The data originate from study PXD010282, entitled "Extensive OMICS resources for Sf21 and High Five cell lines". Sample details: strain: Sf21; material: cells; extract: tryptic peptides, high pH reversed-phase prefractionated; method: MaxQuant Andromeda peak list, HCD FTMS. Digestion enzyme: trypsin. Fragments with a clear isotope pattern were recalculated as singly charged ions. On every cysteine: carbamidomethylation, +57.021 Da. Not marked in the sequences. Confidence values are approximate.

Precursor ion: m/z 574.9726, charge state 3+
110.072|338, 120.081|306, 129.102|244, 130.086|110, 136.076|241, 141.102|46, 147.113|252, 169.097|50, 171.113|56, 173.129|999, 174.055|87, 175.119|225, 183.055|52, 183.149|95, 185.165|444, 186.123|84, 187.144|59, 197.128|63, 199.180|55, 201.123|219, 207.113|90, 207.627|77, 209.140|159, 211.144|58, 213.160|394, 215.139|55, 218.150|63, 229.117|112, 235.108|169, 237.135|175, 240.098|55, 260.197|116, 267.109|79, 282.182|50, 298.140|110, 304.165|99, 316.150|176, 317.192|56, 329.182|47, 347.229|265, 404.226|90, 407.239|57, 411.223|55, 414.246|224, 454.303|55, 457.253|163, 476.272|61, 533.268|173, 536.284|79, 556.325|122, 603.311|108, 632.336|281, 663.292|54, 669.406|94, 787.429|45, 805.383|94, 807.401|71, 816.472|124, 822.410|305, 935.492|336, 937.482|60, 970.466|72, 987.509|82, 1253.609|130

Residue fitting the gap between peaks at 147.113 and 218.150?
A difference of 71.037 is observed; it matches alanine (A), residue mass 71.037.

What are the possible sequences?
SLGLVHEAEAIEQQAK
How sure: confident

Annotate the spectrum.
| m/z | ion |
|---|---|
| 173.129 | a2 |
| 110.072 | H immonium |
| 147.113 | y1 |
| 129.102 | y1-18 |
| 201.123 | b2 |
| 1253.609 | y11 |
| 130.086 | y1-17 |
| 603.311 | y5 |
| 404.226 | b8^2 |
| 987.509 | y9 |
| 218.150 | y2 |
| 407.239 | internal GLVH |
| 329.182 | y3-17 |
| 787.429 | y7 |

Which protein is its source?
Far upstream element-binding protein 3 isoform X1 (LOC118277075, A0A9R0ERN0, Spodoptera frugiperda), residues 580 to 595.

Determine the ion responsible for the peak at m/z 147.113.
The peak at m/z 147.113 belongs to y1, i.e. the last residue (K), charge 1+.